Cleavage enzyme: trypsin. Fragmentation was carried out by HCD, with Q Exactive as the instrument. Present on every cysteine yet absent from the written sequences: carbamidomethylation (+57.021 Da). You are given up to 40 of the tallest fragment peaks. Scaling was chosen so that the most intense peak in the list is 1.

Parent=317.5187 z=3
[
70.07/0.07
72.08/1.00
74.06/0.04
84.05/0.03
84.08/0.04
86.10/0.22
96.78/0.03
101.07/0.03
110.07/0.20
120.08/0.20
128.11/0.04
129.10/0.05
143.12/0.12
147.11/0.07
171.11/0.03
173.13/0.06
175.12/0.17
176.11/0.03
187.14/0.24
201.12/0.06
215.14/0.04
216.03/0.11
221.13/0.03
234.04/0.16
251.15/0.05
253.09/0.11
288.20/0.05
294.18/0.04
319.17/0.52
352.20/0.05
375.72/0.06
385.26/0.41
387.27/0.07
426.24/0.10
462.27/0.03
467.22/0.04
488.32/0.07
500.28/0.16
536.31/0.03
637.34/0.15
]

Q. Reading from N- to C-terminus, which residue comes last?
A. Arginine, i.e. R.

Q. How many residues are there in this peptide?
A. 8 residues long.

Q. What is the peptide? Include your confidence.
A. VTLHDPIR
Certainty: secure
Alternative assignments: none close

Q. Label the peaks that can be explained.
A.
72.08: immonium V
319.17: y5^2+
385.26: y3
187.14: int(TL-CO)
86.10: immonium L/I
110.07: immonium H
175.12: y1
500.28: y4
637.34: y5
253.09: int(HD)
426.24: y7^2+
70.07: immonium P
375.72: y6^2+
173.13: a2
201.12: b2
251.15: int(LH)
352.20: int(TLH)
288.20: y2
467.22: int(TLHD)
215.14: int(TL)
74.06: immonium T